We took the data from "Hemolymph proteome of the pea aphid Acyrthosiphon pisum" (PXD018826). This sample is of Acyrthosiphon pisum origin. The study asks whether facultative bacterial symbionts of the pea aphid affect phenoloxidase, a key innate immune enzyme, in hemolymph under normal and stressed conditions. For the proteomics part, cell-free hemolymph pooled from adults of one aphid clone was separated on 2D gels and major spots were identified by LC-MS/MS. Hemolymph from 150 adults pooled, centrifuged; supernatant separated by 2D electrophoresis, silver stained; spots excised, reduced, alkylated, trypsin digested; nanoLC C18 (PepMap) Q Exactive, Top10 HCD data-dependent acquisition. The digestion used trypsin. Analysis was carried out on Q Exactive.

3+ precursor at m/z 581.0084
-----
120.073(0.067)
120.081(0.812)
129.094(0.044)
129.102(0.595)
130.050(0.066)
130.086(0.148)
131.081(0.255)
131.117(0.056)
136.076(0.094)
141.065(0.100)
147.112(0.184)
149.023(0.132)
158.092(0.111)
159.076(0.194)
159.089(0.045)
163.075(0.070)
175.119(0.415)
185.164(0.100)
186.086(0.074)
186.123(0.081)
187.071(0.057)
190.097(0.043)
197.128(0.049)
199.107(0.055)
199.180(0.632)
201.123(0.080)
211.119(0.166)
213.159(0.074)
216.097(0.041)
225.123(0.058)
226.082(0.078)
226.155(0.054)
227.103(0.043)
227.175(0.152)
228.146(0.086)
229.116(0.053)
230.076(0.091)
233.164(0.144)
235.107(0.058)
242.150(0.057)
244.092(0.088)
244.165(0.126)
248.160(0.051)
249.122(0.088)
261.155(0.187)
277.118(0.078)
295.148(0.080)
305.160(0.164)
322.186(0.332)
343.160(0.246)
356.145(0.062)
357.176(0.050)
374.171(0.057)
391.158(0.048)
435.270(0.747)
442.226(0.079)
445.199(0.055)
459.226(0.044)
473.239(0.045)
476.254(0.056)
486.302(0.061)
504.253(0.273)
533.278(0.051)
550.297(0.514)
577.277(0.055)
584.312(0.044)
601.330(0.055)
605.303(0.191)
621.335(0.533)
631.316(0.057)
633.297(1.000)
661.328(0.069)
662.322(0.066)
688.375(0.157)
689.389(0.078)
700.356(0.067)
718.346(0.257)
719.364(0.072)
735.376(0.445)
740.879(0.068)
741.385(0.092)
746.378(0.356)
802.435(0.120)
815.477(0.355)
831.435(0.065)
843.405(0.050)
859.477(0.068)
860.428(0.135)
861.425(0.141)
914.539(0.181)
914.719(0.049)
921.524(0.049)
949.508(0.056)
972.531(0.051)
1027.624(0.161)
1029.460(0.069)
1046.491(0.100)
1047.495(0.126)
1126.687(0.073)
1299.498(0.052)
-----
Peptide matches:
1. SAINDIVLVGGSTRIPK at M+1	good, 90%
Modified residues: none | Molecular formula: C76H134N22O24 | Calculated monoisotopic mass: 1738.9941 Da | Intensity explained: 16% | Backbone bonds with an ion: 7 of 16 | Precursor neutral mass: 1740.003 Da (M+1 peak)
Peak identities: 129.10: y1-H2O, 130.09: y1-NH3, 131.08: a2, 141.07: b2-H2O, 147.11: y1, 159.08: b2, 226.16: y2-H2O, 244.17: y2, 815.48: y8, 914.54: y9, 1027.62: y10, 1126.69: y11